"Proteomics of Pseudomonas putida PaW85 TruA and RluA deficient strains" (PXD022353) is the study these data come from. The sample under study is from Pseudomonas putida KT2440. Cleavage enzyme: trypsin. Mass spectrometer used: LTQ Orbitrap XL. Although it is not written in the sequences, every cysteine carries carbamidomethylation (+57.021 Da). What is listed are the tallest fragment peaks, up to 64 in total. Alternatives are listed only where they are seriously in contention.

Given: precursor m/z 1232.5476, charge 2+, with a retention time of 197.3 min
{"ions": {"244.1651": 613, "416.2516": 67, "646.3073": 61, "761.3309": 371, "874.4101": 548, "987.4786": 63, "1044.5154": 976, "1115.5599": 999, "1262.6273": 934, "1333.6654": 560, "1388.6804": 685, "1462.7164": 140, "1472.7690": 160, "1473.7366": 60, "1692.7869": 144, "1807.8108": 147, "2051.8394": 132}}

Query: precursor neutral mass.
2463.081 Da, which is the difference m/z − 1.00728 multiplied by 2.

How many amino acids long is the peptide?
23 residues in total.

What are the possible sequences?
1) VALEDEDDDEAFAGLLDDDTAPK (confidence 99%)

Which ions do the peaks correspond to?
| m/z | ion |
|---|---|
| 244.1651 | y2 |
| 416.2516 | y4 |
| 646.3073 | y6 |
| 761.3309 | y7 |
| 874.4101 | y8 |
| 1044.5154 | y10 |
| 1115.5599 | y11 |
| 1262.6273 | y12 |
| 1333.6654 | y13 |
| 1462.7164 | y14 |
| 1692.7869 | y16 |
| 1807.8108 | y17 |
| 2051.8394 | y19 |

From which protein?
Histidine kinase (PP_4910, Q88DB7), residues 264 to 286.